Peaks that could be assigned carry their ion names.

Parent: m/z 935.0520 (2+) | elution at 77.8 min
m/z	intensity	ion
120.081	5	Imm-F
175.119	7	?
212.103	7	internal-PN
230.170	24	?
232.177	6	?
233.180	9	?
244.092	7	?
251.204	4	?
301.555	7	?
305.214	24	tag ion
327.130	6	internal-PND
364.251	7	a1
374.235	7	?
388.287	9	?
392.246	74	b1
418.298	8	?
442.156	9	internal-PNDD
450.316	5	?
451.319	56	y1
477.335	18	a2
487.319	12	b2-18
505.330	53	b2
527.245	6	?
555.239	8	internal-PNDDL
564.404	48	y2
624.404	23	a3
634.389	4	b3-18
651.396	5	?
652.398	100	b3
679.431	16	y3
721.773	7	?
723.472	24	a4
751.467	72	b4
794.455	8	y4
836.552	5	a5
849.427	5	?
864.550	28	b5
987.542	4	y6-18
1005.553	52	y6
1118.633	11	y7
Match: [TMTpro]-SIFVLPNDDLK[TMTpro]
Probability correct: 0.99
Mods: a TMTpro tag on the N-terminus and a TMTpro tag on K11; Molecular formula: C74[13C]14H143N15[15N]4O24; Theoretical neutral mass: 1868.0904 Da; Error: -0.5 ppm; Bonds covered: 9 of 10; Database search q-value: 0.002; Measured neutral mass: 1868.089 Da; Order taken from the database: P6-N7

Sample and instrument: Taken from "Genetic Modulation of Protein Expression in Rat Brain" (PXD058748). The specimen is from Rattus norvegicus. Sample details: material: whole brain. Proteins were subjected to digestion with trypsin. Instrument used: Orbitrap Fusion. Fragmentation used: HCD.